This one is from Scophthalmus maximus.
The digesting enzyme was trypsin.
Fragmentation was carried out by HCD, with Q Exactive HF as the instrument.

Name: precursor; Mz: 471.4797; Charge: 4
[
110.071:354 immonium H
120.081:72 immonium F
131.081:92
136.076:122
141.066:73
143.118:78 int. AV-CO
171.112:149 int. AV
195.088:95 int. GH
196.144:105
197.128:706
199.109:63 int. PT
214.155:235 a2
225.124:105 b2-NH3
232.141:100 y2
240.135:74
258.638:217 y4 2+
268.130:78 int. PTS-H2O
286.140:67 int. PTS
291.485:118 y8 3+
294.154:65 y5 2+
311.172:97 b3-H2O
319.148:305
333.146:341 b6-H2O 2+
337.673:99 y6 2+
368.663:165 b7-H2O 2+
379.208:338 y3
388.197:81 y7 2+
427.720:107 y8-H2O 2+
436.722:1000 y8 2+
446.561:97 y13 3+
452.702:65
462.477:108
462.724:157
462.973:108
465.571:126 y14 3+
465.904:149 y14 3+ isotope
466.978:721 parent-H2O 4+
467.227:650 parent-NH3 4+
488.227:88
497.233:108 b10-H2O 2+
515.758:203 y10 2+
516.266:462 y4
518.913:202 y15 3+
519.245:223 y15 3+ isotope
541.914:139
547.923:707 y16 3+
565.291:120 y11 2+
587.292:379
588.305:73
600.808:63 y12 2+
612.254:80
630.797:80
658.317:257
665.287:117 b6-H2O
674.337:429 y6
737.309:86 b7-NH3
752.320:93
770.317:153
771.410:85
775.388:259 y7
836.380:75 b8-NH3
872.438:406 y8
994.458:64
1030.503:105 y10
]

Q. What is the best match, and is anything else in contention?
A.
  QLSC[+57.0215]GHAVSAPTSAHFGR, 99%